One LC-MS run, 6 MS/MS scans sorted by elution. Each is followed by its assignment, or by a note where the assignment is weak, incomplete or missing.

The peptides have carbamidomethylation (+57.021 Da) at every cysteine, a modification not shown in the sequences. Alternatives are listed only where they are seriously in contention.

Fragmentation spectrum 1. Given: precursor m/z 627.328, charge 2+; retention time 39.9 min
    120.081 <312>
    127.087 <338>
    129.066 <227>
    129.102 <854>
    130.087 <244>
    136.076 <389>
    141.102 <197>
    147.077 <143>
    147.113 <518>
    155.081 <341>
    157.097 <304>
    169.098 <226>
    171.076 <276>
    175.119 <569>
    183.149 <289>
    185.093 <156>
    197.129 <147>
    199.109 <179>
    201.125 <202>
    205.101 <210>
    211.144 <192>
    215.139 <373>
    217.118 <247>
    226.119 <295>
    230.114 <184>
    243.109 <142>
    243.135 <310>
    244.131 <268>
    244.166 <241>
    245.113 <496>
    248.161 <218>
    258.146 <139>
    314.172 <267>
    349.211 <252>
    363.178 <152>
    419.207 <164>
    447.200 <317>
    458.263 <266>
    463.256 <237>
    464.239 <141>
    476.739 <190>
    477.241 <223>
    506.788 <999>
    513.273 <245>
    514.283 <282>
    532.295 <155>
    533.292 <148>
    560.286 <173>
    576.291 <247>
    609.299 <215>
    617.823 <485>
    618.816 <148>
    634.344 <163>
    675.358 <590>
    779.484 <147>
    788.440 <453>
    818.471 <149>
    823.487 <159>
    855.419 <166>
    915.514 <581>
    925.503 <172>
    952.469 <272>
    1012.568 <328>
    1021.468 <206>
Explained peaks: 175.119: y1; 199.109: a2; 447.200: b4-H2O; 463.256: y7²⁺; 560.286: b5-H2O; 576.291: y4; 617.823: precursor-H2O²⁺; 675.358: y5; 788.440: y6; 925.503: y7
First choice: EPTHIVQSWR via the M+1 peak - high

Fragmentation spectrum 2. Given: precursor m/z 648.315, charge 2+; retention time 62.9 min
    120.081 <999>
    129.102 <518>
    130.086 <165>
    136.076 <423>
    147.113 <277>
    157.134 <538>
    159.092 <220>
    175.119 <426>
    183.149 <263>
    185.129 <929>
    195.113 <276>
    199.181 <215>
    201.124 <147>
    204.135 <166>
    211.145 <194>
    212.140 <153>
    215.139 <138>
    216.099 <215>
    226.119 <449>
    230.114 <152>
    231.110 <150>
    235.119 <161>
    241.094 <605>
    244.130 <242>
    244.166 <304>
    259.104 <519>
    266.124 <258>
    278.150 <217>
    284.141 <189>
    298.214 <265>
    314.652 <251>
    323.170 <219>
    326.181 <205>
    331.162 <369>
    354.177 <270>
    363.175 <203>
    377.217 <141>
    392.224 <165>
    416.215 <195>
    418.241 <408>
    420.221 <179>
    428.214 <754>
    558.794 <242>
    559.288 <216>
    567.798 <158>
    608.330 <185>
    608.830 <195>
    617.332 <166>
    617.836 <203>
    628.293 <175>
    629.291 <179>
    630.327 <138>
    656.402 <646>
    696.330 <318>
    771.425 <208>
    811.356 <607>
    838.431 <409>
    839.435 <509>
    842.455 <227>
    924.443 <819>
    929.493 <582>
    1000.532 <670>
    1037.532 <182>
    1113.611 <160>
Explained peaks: 136.076: Imm-Y; 175.119: y1; 226.119: internal GSV-H2O; 231.110: a3; 241.094: b3-H2O; 244.130: internal GSV; 259.104: b3; 354.177: b4-H2O; 418.241: y4; 696.330: y6; 811.356: y7; 924.443: y8; 1037.532: y9
First choice: (carb)-GGTIIDYDGSVR - medium

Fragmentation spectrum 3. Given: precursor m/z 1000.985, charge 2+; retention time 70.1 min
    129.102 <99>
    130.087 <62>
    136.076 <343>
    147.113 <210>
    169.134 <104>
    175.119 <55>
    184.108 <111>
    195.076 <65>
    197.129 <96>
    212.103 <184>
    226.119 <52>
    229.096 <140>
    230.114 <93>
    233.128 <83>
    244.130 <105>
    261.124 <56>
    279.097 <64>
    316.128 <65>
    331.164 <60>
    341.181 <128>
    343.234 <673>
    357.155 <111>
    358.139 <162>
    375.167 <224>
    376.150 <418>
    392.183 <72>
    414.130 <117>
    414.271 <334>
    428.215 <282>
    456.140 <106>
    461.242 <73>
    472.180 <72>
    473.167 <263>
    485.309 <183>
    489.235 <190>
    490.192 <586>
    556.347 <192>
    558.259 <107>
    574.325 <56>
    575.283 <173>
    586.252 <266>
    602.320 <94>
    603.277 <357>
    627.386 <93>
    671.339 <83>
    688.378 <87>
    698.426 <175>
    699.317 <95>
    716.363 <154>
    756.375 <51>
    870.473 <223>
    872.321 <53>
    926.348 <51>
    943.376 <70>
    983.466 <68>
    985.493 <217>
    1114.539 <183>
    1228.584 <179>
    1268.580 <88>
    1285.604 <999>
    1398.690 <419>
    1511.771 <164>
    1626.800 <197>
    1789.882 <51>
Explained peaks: 129.102: y1-H2O; 130.087: y1-NH3; 136.076: Imm-Y; 147.113: y1; 169.134: internal PV-CO; 184.108: a2; 195.076: b2-NH3; 197.129: internal PV; 212.103: b2; 233.128: internal PY-CO; 261.124: internal PY; 279.097: internal YD; 343.234: y3; 357.155: b3-H2O; 358.139: b3-NH3; 375.167: b3; 376.150: internal PYD; 392.183: internal YDL; 414.271: y4; 472.180: b4-H2O; 473.167: b4-NH3; 485.309: y5; 489.235: internal PYDL; 490.192: b4; 556.347: y6; 575.283: a5; 586.252: b5-NH3; 602.320: internal PYDLL; 603.277: b5; 627.386: y7; 698.426: y8; 716.363: b6; 870.473: y10; 985.493: y11; 1114.539: y12; 1228.584: y13; 1268.580: y14-NH3; 1285.604: y14; 1398.690: y15; 1511.771: y16; 1626.800: y17
First choice: NPYDLLGNEDGDAAAAAPVK - high

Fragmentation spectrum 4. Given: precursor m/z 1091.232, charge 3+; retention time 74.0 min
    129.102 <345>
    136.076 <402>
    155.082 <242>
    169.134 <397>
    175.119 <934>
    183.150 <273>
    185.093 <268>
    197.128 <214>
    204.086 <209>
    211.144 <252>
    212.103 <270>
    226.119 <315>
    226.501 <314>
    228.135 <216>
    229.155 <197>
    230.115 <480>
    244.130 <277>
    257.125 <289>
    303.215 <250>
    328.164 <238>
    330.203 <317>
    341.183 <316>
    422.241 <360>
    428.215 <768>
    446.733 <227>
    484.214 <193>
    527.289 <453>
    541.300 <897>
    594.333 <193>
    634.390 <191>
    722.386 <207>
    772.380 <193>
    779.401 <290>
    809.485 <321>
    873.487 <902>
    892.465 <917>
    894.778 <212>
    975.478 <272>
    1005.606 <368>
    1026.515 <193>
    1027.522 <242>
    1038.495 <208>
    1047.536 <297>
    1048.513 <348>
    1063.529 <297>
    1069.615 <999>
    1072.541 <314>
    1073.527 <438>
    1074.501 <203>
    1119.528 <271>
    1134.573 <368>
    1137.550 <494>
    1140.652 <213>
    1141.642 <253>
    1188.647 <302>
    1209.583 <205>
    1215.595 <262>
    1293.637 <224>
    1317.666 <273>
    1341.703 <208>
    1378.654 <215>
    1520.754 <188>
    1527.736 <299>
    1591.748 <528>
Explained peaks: 129.102: y1-H2O; 136.076: Imm-Y; 211.144: b2-NH3; 244.130: y2-NH3; 257.125: internal AAN; 328.164: internal AAAN; 527.289: b5-H2O; 873.487: y8; 1069.615: y10; 1137.550: b11; 1140.652: y11; 1378.654: b14
First choice: VKESTASSPSYPGSPIAAANSQAPVPVM(ox)LVGNK via the M+1 peak - low

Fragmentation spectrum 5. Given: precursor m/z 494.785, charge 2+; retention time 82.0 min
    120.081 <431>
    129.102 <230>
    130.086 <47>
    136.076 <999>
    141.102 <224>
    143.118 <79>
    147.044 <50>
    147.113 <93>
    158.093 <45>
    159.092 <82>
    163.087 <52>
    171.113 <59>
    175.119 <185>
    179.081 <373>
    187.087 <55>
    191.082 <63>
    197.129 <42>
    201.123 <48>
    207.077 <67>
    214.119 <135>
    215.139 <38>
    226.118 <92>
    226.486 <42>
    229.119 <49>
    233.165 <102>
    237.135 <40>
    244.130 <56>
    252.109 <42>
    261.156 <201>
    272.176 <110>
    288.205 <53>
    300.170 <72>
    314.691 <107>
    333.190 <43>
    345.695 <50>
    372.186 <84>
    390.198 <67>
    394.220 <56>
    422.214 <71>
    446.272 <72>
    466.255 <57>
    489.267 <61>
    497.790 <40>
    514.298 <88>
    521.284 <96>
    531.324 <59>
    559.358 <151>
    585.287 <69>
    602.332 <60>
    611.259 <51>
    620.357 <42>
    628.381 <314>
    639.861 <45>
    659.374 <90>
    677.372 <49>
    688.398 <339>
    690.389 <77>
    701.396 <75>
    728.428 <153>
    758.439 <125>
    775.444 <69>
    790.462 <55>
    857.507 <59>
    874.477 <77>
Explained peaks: 158.093: y1-NH3; 159.092: Imm-W; 175.119: y1; 272.176: a2; 300.170: b2; 333.190: y3; 446.272: y4; 559.358: y5; 688.398: y6; 874.477: y7
First choice: LWELLTGR via the M+1 peak - high

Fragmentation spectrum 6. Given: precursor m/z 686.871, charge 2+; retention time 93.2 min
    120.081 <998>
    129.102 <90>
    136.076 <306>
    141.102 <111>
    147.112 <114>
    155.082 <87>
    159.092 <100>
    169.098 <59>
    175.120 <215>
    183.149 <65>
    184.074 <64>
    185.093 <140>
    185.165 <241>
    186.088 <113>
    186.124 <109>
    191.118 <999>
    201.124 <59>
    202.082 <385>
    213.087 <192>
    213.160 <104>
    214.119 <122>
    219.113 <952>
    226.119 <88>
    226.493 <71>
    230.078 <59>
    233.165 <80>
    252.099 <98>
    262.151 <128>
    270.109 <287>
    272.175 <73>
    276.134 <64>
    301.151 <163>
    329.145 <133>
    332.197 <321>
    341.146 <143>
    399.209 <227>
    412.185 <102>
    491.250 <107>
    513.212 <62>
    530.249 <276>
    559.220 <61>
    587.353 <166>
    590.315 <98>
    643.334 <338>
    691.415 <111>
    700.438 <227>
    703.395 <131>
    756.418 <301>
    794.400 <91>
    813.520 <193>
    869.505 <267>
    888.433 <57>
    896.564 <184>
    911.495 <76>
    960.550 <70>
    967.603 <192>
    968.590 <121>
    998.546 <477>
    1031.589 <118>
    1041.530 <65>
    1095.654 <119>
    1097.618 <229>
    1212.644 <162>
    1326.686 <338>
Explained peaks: 175.120: y1; 185.093: a2; 213.087: b2; 252.099: b3-H2O; 270.109: b3; 341.146: b4; 412.185: b5; 559.220: b6; 587.353: y5; 700.438: y6; 813.520: y7; 896.564: y8-CH4SO; 960.550: y8; 1031.589: y9; 1095.654: y11-CH4SO
First choice: DPGAAM(ox)ILAELVR via the M+1 peak - high

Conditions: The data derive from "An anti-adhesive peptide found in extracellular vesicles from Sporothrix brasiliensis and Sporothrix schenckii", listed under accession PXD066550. The sample derives from Sporothrix sp. Extracellular vesicles were isolated from two sporotrichosis agents, Sporothrix brasiliensis and Sporothrix schenckii, grown on solid medium, and their protein cargo was characterised by label-free proteomics to find shared and species-specific components. Three biological replicates per species were run, mostly in technical duplicate. Enzyme used for proteolysis: trypsin. Setup: Orbitrap Exploris 480, HCD.